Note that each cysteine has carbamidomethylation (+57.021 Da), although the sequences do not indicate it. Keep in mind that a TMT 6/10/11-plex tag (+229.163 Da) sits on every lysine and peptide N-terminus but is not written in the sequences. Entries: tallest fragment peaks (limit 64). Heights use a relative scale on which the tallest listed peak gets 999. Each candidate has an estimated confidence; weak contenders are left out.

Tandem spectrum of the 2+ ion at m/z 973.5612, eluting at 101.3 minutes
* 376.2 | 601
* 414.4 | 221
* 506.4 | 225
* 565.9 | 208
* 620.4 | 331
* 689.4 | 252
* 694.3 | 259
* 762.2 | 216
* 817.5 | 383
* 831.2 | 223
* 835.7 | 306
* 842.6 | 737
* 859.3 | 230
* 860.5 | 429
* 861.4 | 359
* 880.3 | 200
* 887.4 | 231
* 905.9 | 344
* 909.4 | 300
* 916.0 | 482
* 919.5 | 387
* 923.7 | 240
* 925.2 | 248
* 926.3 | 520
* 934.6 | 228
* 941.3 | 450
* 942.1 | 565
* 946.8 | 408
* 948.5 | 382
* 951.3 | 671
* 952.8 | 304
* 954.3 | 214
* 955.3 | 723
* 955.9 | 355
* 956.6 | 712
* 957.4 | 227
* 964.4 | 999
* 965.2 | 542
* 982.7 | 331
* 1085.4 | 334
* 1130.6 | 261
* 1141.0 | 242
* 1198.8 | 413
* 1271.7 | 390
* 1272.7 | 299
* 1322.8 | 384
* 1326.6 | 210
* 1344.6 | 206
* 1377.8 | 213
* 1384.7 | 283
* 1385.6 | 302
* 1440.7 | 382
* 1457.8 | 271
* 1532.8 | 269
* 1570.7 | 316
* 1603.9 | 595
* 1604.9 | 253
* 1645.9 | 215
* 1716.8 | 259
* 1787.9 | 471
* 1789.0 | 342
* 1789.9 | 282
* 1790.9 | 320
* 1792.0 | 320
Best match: IYNQSFFQSLLK
Reliability: 99%
Runners-up: none in contention
Modified residues: only the fixed ones | Mass error: -0.0 ppm | Matched intensity: 19% | Bonds covered: 9 of 11 | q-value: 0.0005 | Protein match: [F-actin]-monooxygenase MICAL1 (MICAL1, Q8TDZ2) | Organism: Homo sapiens | Residues whose order the peaks leave open: S5-F7
Marked peaks:
* 376.2 | 601 = y1
* 414.4 | 221 = ?
* 506.4 | 225 = b2
* 565.9 | 208 = ?
* 620.4 | 331 = b3
* 689.4 | 252 = y4
* 694.3 | 259 = ?
* 762.2 | 216 = ?
* 817.5 | 383 = y5
* 831.2 | 223 = ?
* 835.7 | 306 = ?
* 842.6 | 737 = ?
* 859.3 | 230 = ?
* 860.5 | 429 = ?
* 861.4 | 359 = ?
* 880.3 | 200 = ?
* 887.4 | 231 = ?
* 905.9 | 344 = ?
* 909.4 | 300 = ?
* 916.0 | 482 = ?
* 919.5 | 387 = ?
* 923.7 | 240 = ?
* 925.2 | 248 = ?
* 926.3 | 520 = ?
* 934.6 | 228 = ?
* 941.3 | 450 = ?
* 942.1 | 565 = ?
* 946.8 | 408 = ?
* 948.5 | 382 = ?
* 951.3 | 671 = ?
* 952.8 | 304 = ?
* 954.3 | 214 = ?
* 955.3 | 723 = ?
* 955.9 | 355 = ?
* 956.6 | 712 = ?
* 957.4 | 227 = ?
* 964.4 | 999 = ?
* 965.2 | 542 = ?
* 982.7 | 331 = ?
* 1085.4 | 334 = ?
* 1130.6 | 261 = ?
* 1141.0 | 242 = ?
* 1198.8 | 413 = y8
* 1271.7 | 390 = ?
* 1272.7 | 299 = ?
* 1322.8 | 384 = ?
* 1326.6 | 210 = y9 or b9-H2O
* 1344.6 | 206 = b9
* 1377.8 | 213 = ?
* 1384.7 | 283 = ?
* 1385.6 | 302 = ?
* 1440.7 | 382 = y10
* 1457.8 | 271 = b10
* 1532.8 | 269 = ?
* 1570.7 | 316 = b11
* 1603.9 | 595 = y11
* 1604.9 | 253 = y11+i
* 1645.9 | 215 = ?
* 1716.8 | 259 = ?
* 1787.9 | 471 = ?
* 1789.0 | 342 = ?
* 1789.9 | 282 = ?
* 1790.9 | 320 = ?
* 1792.0 | 320 = ?

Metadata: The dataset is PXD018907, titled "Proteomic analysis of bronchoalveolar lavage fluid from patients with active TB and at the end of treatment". Sample organism: Homo sapiens. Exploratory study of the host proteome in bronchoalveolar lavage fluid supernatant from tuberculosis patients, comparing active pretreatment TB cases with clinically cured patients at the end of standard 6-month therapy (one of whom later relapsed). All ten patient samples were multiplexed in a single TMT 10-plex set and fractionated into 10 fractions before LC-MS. The sample: material: bronchoalveolar lavage fluid supernatant; mixed groups: active TB pretreatment and end of treatment in one TMT set; extract: albumin and IgG depleted, C18 StageTip fractionated peptides; fraction: fraction 9. Digestion was done with trypsin. Instrument: Orbitrap Fusion Lumos (fragmentation by CID). Low-resolution MS/MS; allow 0.5 m/z on fragment masses.